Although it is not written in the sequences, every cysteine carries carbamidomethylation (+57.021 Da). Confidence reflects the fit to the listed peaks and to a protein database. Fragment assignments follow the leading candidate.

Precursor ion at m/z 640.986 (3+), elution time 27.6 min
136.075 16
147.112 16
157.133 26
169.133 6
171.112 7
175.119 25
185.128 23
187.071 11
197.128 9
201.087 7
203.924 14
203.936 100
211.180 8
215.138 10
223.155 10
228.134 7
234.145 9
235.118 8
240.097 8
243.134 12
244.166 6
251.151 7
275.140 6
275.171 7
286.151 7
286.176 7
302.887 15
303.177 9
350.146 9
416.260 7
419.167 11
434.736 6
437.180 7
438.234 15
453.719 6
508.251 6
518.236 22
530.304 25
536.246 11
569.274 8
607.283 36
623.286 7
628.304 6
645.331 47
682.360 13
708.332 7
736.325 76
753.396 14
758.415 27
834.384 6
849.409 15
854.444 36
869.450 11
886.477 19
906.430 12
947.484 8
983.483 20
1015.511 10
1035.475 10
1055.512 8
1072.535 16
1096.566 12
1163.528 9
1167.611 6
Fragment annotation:
| m/z | ion |
|---|---|
| 175.119 | y1 +R |
| 303.177 | y2 +Q |
| 416.260 | y3 +L |
| 530.304 | y4 +N |
| 645.331 | y5 +D |
| 758.415 | y6 +I |
| 886.477 | y7 +Q |
| 1015.511 | y8 +E |
| 1072.535 | y9 +G |
| 235.118 | b2 +[+26.0157]-HA |
| 350.146 | b3 +D |
| 437.180 | b4 +S |
| 536.246 | b5 +V |
| 607.283 | b6 +A |
| 736.325 | b7 +E |
| 849.409 | b8 +L |
| 906.430 | b9 +G |
| 453.719 | b9²⁺ |
| 1035.475 | b10 +E |
| 518.236 | b10²⁺ |
| 1163.528 | b11 +Q |
| 286.151 | y2-NH3 |
| 628.304 | y5-NH3 |
| 869.450 | y7-NH3 |
| 434.736 | y7-H2O²⁺ |
| 1055.512 | y9-NH3 |
| 1167.611 | y10-H2O |
| 419.167 | b4-H2O |
| 508.251 | a5 |
| 708.332 | a7 |
| 171.112 | internal-VA |
| 187.071 | internal-AD |
| 201.087 | internal-AE |
| 215.138 | internal-EL-CO |
| 228.134 | internal-NL |
| 243.134 | internal-EL |
Candidate sequences:
- [+26.0157]-HADSVAELGEQIDNLQR, probability 75%
- other, probability 25%
Neutral mass: 1919.936 Da

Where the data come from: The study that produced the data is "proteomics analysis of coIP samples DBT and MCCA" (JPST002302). The analysed material came from Mus musculus. The proteins had been digested by trypsin. Precursors were fragmented using HCD; instrument: Q Exactive.